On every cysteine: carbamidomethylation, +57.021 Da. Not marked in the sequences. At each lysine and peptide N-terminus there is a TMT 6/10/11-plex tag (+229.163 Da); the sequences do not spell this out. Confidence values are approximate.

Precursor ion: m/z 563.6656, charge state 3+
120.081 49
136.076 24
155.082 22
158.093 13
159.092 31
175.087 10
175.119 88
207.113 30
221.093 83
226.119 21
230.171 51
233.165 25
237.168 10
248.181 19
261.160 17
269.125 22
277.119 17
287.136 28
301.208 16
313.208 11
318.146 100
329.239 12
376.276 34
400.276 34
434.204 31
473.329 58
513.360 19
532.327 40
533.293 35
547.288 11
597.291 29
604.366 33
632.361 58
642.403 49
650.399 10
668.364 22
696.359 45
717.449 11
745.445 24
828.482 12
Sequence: VAIEWPGAYPK
How sure: 99%
Molecular formula: C76[13C]8H127N15[15N]2O19
Theoretical neutral mass: 1687.9703 Da
Precursor error: +2.7 ppm
Share of listed intensity explained: 28%
Bond coverage: 7 of 10
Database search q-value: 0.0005
Protein match: Engulfment and cell motility protein 1 (Elmo1, Q8BPU7)
Taxon: Mus musculus
Fragment ions: 136.076 immonium Y, 159.092 immonium W, 226.119 int. PGA, 230.171 intact tag, 237.168 y2 2+, 329.239 b1, 376.276 y1, 400.276 b2, 473.329 y2, 513.360 b3, 642.403 b4, 828.482 b5

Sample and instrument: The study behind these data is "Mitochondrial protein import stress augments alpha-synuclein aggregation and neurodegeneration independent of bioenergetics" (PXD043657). The sample was taken from Mus musculus. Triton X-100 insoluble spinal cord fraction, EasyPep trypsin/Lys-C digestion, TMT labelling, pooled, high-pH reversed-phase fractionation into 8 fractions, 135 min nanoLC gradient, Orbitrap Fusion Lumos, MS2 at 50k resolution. Experimental condition: material: spinal cord, Triton X-100 insoluble fraction; extract: 0.5% Triton X-100 insoluble fraction. Proteins were subjected to digestion with trypsin. The data come from Orbitrap Fusion Lumos.